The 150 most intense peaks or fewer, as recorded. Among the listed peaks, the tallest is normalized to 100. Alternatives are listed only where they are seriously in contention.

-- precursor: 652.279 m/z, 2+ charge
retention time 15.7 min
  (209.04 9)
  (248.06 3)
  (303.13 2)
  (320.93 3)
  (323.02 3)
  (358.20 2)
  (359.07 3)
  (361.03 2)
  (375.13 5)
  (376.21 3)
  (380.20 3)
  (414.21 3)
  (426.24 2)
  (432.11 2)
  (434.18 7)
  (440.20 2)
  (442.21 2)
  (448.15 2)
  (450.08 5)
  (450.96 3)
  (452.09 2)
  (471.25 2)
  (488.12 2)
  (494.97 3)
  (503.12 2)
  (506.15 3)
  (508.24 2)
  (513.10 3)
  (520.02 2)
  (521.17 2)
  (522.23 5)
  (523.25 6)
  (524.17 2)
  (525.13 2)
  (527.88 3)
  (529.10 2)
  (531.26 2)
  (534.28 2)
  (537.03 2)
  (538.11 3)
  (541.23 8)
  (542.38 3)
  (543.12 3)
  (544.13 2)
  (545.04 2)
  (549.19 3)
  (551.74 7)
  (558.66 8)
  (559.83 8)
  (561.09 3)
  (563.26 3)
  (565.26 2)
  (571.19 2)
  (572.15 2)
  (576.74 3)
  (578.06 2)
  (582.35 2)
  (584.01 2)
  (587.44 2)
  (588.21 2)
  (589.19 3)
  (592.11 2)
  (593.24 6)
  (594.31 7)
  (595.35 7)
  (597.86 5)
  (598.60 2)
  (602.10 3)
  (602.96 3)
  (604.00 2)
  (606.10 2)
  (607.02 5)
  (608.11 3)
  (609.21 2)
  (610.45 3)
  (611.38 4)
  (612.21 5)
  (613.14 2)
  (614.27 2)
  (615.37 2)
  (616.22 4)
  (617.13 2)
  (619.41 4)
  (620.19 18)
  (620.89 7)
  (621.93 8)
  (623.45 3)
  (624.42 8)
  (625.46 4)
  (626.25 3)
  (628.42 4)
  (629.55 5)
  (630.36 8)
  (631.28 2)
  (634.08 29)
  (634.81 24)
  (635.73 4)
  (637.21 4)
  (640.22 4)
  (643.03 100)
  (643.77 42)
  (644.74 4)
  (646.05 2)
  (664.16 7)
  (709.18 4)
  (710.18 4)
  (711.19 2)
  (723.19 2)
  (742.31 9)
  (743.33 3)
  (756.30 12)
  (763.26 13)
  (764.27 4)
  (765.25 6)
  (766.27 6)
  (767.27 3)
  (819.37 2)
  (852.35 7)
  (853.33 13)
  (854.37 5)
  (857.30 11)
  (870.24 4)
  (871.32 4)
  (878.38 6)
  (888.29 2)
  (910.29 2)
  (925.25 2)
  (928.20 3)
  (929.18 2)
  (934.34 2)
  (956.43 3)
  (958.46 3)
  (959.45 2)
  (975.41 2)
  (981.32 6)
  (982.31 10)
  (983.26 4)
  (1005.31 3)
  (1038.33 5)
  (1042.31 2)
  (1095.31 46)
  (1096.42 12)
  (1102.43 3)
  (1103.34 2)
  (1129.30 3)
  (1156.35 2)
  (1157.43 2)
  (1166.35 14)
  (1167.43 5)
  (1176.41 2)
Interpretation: HAGC(cam)DVTEMQR 0.99
Chemical formula: C50H82N18O19S2 | Calculated mass: 1302.5445 Da | Precursor neutral mass: 1302.543 Da
Peak labels: 209.04 [b2], 248.06 [b3-18], 434.18 [y3], 541.23 [b5], 542.38 [b5 13C], 640.22 [b6], 643.03 [precursor-18^2+], 664.16 [y5], 763.26 [y6], 764.27 [y6 13C], 870.24 [b8], 878.38 [y7], 1038.33 [y8], 1095.31 [y9], 1096.42 [y9 13C], 1129.30 [b10], 1166.35 [y10], 1167.43 [y10 13C]

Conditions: Synthetic tryptic peptide pools, 1 h LC gradient, Orbitrap Fusion Lumos, DDA with HCD, ion trap CID, ETD fragmentation methods. The sample: run type: standard; material: synthetic tryptic peptide pool. Acquired with CID fragmentation. MS2 resolution: low (0.5 m/z tolerance). Sample: chemically synthesised peptides.